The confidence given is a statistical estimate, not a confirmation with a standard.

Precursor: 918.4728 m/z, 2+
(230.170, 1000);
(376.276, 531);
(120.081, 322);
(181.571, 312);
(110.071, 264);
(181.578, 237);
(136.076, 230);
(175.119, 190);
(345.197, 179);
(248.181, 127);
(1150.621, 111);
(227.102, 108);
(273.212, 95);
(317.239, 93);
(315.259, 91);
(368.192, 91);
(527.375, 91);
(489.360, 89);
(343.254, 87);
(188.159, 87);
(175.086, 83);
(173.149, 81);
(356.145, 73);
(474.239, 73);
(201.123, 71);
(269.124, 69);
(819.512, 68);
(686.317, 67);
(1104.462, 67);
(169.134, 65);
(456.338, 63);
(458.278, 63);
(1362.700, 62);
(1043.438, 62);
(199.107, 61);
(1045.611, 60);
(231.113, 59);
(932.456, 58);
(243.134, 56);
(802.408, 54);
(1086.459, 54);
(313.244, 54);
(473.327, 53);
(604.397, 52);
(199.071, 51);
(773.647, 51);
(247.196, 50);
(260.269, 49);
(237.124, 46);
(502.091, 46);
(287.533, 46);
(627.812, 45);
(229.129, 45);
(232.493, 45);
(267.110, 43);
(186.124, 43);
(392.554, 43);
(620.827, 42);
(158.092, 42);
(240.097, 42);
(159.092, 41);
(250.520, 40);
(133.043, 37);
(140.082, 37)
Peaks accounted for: 175.119 (y1+), 819.512 (y7+), 1150.621 (y9+), 1362.700 (y11+), 345.197 (b1+), 474.239 (b2+), 686.317 (b4+), 1104.462 (b7+), 158.092 (y1-NH3+), 229.129 (y2-NH3+), 1086.459 (b7-H2O+), 120.081 (imm F), 159.092 (imm W), 230.170 (intact tag)
Interpretation: [TMT6plex]-DEPDW[Oxidation]ESLIFLAR (confidence 70%)
Neutral mass: 1834.931 Da

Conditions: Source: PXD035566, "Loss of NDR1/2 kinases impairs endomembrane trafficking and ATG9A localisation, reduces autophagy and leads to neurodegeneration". The analysed material came from Mus musculus. Recorded for this sample: strain: C57BL/6J background; material: hippocampus; time: postnatal day 20; extract: total proteome (phospho-enrichment flow-through), high-pH reversed-phase fraction; tmt mix: 5 control and 5 Ndr1/2 double knockout hippocampi; fraction: high-pH fraction 4. Cleavage enzyme: trypsin. Tandem mass spectra were obtained on Orbitrap Eclipse by means of HCD fragmentation.